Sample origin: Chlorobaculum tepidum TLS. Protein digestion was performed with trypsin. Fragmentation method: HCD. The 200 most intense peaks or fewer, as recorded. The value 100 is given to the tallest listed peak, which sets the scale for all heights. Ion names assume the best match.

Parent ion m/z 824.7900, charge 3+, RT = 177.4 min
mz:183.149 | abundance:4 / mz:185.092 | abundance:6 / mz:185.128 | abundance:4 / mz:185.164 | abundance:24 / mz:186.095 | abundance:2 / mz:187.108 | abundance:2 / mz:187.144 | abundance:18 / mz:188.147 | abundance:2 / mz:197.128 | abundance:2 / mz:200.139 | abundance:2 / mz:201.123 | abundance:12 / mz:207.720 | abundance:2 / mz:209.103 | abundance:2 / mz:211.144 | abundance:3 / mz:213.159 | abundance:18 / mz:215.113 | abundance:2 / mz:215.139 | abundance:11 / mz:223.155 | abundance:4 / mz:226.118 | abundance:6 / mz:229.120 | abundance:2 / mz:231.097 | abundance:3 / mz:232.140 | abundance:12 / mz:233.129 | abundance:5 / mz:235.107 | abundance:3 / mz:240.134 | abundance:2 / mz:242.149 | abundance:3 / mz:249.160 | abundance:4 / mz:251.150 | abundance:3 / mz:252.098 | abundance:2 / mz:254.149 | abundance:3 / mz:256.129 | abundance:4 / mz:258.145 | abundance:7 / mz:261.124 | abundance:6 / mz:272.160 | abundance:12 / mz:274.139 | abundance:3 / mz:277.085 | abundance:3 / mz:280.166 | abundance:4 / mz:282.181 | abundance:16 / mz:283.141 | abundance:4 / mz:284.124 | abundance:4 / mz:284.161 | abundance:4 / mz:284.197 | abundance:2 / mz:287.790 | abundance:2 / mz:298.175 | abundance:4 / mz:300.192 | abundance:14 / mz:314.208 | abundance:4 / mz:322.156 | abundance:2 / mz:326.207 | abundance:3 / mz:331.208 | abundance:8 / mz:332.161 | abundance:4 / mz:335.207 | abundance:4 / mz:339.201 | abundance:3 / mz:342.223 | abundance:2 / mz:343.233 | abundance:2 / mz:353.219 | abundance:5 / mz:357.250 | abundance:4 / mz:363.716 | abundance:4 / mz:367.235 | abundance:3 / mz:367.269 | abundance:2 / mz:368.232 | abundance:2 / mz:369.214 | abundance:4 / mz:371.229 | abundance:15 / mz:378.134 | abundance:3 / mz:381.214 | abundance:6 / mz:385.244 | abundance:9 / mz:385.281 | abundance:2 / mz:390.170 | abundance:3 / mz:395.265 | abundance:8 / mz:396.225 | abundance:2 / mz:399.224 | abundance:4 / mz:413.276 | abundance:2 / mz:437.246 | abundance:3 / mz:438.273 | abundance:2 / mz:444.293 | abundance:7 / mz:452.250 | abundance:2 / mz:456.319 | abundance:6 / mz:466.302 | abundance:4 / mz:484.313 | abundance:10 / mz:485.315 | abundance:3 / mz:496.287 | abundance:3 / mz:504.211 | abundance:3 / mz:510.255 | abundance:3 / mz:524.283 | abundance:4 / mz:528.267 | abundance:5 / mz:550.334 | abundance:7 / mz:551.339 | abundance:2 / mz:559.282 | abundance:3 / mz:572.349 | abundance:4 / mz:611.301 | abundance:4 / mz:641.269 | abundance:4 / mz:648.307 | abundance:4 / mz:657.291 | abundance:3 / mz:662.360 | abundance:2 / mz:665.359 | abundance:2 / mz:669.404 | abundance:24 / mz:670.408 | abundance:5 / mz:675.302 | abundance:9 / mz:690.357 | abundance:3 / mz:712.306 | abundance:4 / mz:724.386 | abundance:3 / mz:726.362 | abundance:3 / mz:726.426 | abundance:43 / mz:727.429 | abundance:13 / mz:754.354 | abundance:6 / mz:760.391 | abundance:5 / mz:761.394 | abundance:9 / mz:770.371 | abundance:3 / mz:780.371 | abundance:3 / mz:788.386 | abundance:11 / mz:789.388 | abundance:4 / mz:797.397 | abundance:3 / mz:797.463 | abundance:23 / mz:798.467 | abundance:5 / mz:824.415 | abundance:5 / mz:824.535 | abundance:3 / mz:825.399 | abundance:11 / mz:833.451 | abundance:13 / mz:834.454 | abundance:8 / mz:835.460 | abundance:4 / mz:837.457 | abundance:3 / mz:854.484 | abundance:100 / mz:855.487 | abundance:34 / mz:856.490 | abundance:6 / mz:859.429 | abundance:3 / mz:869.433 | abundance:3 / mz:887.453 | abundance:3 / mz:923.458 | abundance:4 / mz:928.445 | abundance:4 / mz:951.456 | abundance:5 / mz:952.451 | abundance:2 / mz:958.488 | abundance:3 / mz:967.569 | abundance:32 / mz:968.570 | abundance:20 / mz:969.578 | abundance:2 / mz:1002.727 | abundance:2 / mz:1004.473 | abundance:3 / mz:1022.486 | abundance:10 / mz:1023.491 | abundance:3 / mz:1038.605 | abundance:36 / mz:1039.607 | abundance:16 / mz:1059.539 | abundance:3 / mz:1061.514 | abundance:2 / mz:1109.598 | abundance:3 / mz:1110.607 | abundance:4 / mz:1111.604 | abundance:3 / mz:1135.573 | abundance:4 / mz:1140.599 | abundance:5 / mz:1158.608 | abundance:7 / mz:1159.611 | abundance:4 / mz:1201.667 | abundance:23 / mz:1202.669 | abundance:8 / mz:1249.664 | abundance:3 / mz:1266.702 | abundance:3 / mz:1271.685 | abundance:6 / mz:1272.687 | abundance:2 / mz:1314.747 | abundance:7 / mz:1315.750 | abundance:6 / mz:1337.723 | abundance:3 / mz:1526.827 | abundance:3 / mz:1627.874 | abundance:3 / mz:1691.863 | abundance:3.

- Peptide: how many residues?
  Its length is 24 residues.

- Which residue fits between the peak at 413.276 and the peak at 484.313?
  Difference 71.037, in line with alanine (A) (residue mass 71.037).

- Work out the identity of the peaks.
  185.092 [internal PS], 185.128 [internal LA], 185.164 [a2], 186.095 [internal PS isotope], 187.108 [internal VS], 201.123 [internal SL], 213.159 [b2], 215.113 [y2-NH3], 226.118 [internal PQ], 231.097 [internal TE], 232.140 [y2], 233.129 [internal M[Oxidation]L-CO], 235.107 [internal YA], 242.149 [internal QL], 254.149 [internal SLA-H2O], 256.129 [internal APS], 261.124 [internal M[Oxidation]L], 272.160 [internal SLA], 277.085 [internal EM[Oxidation]], 280.166 [internal PSL-H2O], 282.181 [b3-H2O], 283.141 [internal GPQ], 298.175 [internal PSL], 300.192 [b3], 331.208 [y3], 335.207 [y6²⁺], 339.201 [internal PQL], 363.716 [y7²⁺], 369.214 [internal SLAP], 371.229 [internal VSLA], 378.134 [internal TEM[Oxidation]], 385.281 [a4], 390.170 [internal EM[Oxidation]L], 395.265 [b4-H2O], 396.225 [internal GPQL], 399.224 [internal PSLT], 413.276 [b4], 438.273 [internal PQLV], 444.293 [y4], 456.319 [a5], 466.302 [b5-H2O], 484.313 [b5], 485.315 [b5 isotope], 528.267 [internal PSLTE], 572.349 [y5], 669.404 [y6], 670.408 [y6 isotope], 675.302 [internal PSLTEM[Oxidation]], 726.426 [y7], 727.429 [y7 isotope], 797.463 [y8], 798.467 [y8 isotope], 837.457 [y9-NH3], 854.484 [y9], 855.487 [y9 isotope], 856.490 [y9 2nd isotope], 967.569 [y10], 968.570 [y10 isotope], 969.578 [y10 2nd isotope], 1038.605 [y11], 1039.607 [y11 isotope], 1140.599 [b11-H2O], 1158.608 [b11], 1159.611 [b11 isotope], 1201.667 [y12], 1202.669 [y12 isotope], 1271.685 [b12], 1272.687 [b12 isotope], 1314.747 [y13], 1315.750 [y13 isotope], 1526.827 [y15-CH4SO], 1627.874 [y16-CH4SO], 1691.863 [y16]

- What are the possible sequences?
  IVSLAPSLTEM[Oxidation]LYAIGAGPQLVGR (confidence 98%)
Probably mixed in: TLVTTALPYANGPVHLGHLAGVYLPADIYVR, 4+, precursor 823.70. Ions: 215.139 [b2], 314.208 [b3], 550.334 [y4], 665.359 [y5], 833.451 [y7], 1109.598 [y9]